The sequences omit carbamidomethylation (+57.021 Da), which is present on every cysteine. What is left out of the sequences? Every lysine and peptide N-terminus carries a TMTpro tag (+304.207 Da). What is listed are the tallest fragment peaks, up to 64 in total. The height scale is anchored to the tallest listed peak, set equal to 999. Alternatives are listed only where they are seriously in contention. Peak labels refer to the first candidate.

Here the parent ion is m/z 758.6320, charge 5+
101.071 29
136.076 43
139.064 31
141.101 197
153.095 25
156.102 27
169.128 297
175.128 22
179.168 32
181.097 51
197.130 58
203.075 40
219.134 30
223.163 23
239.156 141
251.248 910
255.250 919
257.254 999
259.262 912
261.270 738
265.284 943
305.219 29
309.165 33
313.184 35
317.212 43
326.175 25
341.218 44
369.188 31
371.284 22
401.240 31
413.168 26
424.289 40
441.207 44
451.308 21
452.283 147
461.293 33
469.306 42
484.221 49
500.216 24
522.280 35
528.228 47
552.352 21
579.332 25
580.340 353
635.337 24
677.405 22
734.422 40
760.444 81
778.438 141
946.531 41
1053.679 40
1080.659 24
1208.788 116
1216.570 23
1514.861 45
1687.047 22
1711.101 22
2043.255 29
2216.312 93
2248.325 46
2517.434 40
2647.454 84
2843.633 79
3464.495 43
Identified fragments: 580.34: b2 | 452.28: b1 | 778.44: b4 | 1208.79: y5 | 2647.45: y16 | 760.44: b4-H2O | 2843.63: y18 | 946.53: b6 | 424.29: a1 | 101.07: imm. Q | 2043.26: y10 | 677.41: b3 | 552.35: a2
Suggested sequence: FQPTPAPVEDSVSSTTEAKPDLKK - 90%
Mods: only the fixed ones
Molecular formula: C145[13C]28H282N32[15N]8O52
Theoretical neutral mass: 3788.1354 Da
Mass error: -3.1 ppm
Explained intensity: 14%
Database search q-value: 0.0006
Measured neutral mass: 3788.124 Da

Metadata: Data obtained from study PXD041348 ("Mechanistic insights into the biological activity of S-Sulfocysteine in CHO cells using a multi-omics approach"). This one is from Cricetulus griseus. Conditions of this sample: run type: fraction series; strain: CHO-K1 GS; material: cells; extract: tryptic peptides, high pH reversed-phase fraction; fraction: fraction 3. Protein digestion was performed with trypsin. MS/MS acquired on timsTOF Pro.